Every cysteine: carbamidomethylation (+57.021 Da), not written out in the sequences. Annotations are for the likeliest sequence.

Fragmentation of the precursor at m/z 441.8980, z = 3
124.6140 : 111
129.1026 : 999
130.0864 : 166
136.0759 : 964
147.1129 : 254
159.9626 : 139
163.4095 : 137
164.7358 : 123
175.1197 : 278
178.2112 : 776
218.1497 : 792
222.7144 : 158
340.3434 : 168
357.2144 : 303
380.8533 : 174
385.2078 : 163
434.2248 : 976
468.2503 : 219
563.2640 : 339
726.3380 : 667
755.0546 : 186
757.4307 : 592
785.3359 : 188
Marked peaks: y1 = 147.1129, y2 = 218.1497, y4 = 434.2248, y5 = 563.2640, y6 = 726.3380, b3 = 357.2144, y1-H2O = 129.1026, y1-NH3 = 130.0864, immonium Y = 136.0759
Putative peptide: IKDIQYESEAK
Probability correct: 99%
Matched intensity: 62%; Backbone bonds with an ion: 6 of 10; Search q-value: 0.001; Protein: RNA helicase (LOC113499171, A0A7E5W479)

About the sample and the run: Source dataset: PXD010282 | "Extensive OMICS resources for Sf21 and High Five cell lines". The study's record names Spodoptera frugiperda and Trichoplusia ni. Recorded for this sample: strain: High Five; material: cells; extract: tryptic peptides, high pH reversed-phase prefractionated; method: MaxQuant Andromeda peak list, HCD FTMS. The enzyme used for digestion was trypsin. Where isotope peaks gave a fragment's charge, it was converted to its singly charged m/z.